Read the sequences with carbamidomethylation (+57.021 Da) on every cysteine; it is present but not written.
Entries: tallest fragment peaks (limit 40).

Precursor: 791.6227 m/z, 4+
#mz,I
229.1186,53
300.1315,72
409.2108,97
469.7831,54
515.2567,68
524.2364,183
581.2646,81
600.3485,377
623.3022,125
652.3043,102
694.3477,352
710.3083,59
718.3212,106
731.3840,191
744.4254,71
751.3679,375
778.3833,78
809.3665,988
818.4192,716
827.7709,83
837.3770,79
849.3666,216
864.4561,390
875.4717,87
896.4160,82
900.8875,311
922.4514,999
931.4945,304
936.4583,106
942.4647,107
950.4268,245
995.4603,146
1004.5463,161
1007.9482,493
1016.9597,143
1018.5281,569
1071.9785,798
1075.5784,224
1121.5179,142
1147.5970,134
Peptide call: MKGQDASMLDASAVEHEVDQVLDAVDFDK, 0.90
Modifications: none | Molecular formula: C133H211N35O50S2 | Calculated mass: 3162.4485 Da | Mass error: +4.2 ppm | Matched intensity: 51% | Backbone bonds with an ion: 12 of 28 | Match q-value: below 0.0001
Assignments: internal-LD = 229.12, y3 = 409.21, y4 = 524.24, y5 = 623.30, y6 = 694.35, b7 = 718.32, y7 = 809.37, b8 = 849.37, b17^2 = 900.89, y8 = 922.45, b18^2 = 950.43, b19^2 = 1007.95, b20^2 = 1071.98, b21^2 = 1121.52

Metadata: Species in the dataset: Homo sapiens and Toxoplasma gondii RH. Experimental condition: strain: RH AP2XII-1 mAID / AP2XI-2 mAID; material: infected human foreskin fibroblast cells; genotype: AP2XII-1 and AP2XI-2 conditional double knockdown (auxin-inducible degron); treatment: indole-3-acetic acid (AP2 depletion); time: 48 h; medium: DMEM with 10% fetal bovine serum. Digestion: trypsin. The instrument used was Q Exactive HF.